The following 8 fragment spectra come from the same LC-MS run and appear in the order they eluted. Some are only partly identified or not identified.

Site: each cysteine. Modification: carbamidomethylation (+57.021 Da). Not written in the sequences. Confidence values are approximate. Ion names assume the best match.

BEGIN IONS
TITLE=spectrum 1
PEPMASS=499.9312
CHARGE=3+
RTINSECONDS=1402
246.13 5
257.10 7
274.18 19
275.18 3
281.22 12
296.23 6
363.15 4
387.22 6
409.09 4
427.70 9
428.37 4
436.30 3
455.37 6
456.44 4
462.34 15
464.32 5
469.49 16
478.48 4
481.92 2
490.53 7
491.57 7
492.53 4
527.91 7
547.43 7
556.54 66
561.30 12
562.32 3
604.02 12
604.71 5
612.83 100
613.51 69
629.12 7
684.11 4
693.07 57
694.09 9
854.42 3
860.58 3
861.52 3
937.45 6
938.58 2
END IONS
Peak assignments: 363.15 y3 +STR, 464.32 y4 +T, 561.30 y5 +P, 281.22 y5^2, 854.42 y7 +RH, 427.70 y7^2, 527.91 y9^2 +AE, 556.54 y10^2 +G, 612.83 y11^2 +L, 693.07 y12^2 +C, 462.34 y12^3, 274.18 b2 +IC, 387.22 b3 +L, 937.45 b8, 469.49 b8^2, 604.02 y11-H2O^2, 246.13 a2, 562.32 y5+i, 938.58 b8+i
Potential peptides:
1. ICLGAERHPTSTR (confidence 0.99)
Elemental formula: C61H104N22O20S | Intensity explained: 68% | Bonds covered: 8 of 12

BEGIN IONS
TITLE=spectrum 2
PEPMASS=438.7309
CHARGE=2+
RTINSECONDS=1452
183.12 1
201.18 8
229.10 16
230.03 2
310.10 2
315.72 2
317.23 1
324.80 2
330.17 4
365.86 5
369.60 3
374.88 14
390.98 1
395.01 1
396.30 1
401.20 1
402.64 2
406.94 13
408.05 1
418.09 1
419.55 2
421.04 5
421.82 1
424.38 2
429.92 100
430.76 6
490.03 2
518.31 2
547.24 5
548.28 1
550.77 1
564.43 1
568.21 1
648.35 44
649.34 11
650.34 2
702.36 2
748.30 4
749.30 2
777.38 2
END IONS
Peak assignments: 547.24 y5, 648.35 y6 +T, 229.10 b2 +VE, 330.17 b3 +T, 201.18 a2, 429.92 precursor-H2O^2, 548.28 y5+i, 649.34 y6+i
Potential peptides:
1. VETGDSLR (confidence 0.99)
Elemental formula: C35H61N11O15 | Intensity explained: 68% | Bonds covered: 2 of 7

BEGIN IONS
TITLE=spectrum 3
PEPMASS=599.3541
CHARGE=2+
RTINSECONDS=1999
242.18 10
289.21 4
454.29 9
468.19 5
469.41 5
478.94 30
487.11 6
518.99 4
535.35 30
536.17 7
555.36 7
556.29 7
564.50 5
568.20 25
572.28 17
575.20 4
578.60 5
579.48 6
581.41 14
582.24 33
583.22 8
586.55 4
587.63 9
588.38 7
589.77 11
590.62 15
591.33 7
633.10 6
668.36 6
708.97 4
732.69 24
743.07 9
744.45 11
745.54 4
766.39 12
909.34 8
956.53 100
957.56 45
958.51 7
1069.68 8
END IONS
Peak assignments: 744.45 y7, 956.53 y9 +PD, 478.94 y9^2, 1069.68 y10 +I, 535.35 y10^2, 242.18 b2 +KI, 454.29 b4 +PD, 590.62 precursor-H2O^2, 745.54 y7+i, 957.56 y9+i
Potential peptides:
1. KIPDGQALVEK (confidence 0.90)
Elemental formula: C53H92N14O17 | Intensity explained: 49% | Bonds covered: 3 of 10

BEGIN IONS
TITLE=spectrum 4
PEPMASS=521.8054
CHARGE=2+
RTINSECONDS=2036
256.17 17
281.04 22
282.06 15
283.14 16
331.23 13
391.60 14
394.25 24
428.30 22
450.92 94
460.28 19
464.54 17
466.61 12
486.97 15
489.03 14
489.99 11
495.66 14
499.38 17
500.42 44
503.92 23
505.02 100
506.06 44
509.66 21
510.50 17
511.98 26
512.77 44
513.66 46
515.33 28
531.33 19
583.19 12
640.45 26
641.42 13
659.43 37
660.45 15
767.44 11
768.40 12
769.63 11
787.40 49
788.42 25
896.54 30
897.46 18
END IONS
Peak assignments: 331.23 y3 +ALK, 460.28 y4 +E, 531.33 y5 +A, 659.43 y6 +Q, 787.40 y7 +Q, 394.25 y7^2, 450.92 y8^2 +I, 256.17 b3 +AAI, 583.19 b6 +QQA, 896.54 b9 +EAL, 512.77 precursor-H2O^2, 513.66 precursor-NH3^2, 660.45 y6+i, 788.42 y7+i, 897.46 b9+i
Potential peptides:
1. AAIQQAEALK (confidence 0.99)
Elemental formula: C45H79N13O15 | Intensity explained: 45% | Bonds covered: 7 of 9

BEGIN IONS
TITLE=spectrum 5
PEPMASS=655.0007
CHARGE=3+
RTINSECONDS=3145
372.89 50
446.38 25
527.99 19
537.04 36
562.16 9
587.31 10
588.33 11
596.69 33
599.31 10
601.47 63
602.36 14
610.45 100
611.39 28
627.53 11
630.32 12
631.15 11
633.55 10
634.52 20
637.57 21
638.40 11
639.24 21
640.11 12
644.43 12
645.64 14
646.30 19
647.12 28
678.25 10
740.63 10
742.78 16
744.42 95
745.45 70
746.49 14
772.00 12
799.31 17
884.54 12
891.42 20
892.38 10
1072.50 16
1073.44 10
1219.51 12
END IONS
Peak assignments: 744.42 y7, 372.89 y7^2, 891.42 y8 +F, 446.38 y8^2, 562.16 y10^2 +TM, 639.24 y12^2 +PG, 1072.50 b10, 537.04 b10^2, 1219.51 b11 +F, 610.45 b11^2, 601.47 b11-H2O^2, 630.32 y6-NH3 or y12-H2O^2, 892.38 y8+i, 1073.44 b10+i
Potential peptides:
1. ADIERTPGTMFPLESNGK (confidence 0.90)
Elemental formula: C84H135N23O29S | Intensity explained: 51% | Bonds covered: 4 of 17

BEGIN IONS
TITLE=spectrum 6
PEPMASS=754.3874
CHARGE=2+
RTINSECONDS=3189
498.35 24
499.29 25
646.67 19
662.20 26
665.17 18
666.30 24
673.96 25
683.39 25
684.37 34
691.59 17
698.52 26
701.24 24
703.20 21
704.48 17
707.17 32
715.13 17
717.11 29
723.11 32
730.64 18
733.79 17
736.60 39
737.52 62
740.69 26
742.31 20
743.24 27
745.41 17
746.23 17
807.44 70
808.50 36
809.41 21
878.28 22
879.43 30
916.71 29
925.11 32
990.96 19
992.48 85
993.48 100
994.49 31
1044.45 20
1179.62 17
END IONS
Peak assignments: 807.44 y7, 878.28 y8 +A, 992.48 y9 +N, 701.24 b7, 498.35 b5-H2O, 683.39 b7-H2O, 745.41 precursor-H2O^2, 808.50 y7+i
Potential peptides:
1. SELSVNAPTM(ox)LAMK (confidence 0.70)
2. SELSVNAPTMLAM(ox)K (confidence 0.20)
The fragments leave the site open.

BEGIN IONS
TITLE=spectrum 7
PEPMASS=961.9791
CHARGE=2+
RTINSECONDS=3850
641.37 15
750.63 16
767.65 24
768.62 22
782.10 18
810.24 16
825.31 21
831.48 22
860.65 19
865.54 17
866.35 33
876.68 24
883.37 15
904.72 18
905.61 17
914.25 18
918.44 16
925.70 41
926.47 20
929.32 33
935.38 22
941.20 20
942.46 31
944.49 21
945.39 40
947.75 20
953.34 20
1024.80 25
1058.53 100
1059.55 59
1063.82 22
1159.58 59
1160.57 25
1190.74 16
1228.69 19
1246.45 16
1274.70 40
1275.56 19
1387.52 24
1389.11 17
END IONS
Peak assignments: 1058.53 y10, 1159.58 y11 +T, 1274.70 y12 +D, 1387.52 y13 +L, 865.54 b8, 944.49 b9-H2O or y9-NH3, 1059.55 y10+i, 1160.57 y11+i, 1275.56 y12+i
Potential peptides:
1. GMVTFLDTPGHAAFTAMR (confidence 0.90)
Elemental formula: C85H131N23O24S2 | Intensity explained: 35% | Bonds covered: 4 of 17

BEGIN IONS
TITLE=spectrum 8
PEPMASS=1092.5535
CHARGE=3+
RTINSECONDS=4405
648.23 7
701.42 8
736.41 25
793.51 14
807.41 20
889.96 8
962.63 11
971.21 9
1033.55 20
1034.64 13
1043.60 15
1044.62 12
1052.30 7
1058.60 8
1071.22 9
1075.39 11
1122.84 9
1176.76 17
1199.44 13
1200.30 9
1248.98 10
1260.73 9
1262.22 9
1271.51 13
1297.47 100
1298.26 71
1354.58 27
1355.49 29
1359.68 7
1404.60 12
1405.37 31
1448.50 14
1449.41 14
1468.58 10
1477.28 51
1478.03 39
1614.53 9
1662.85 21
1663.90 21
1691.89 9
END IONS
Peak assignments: 701.42 y7, 1176.76 y11, 1199.44 y22^2, 1248.98 y23^2 +V, 1297.47 y24^2 +P, 1404.60 y26^2 +TN, 1448.50 y27^2 +S, 1354.58 b12, 1075.39 b10-NH3, 1355.49 b12+i
Potential peptides:
1. CYGSTNPVNVVYATFKGLKEMQSPESVAAK (confidence 0.90)
Elemental formula: C144H227N37O46S2 | Intensity explained: 32% | Bonds covered: 8 of 29

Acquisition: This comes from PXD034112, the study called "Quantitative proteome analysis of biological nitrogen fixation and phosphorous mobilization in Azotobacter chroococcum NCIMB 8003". enzyme=trypsin. Instrument used: Orbitrap Fusion. Fragmentation used: CID. Fragment masses are of low resolution, good to about 0.5 m/z.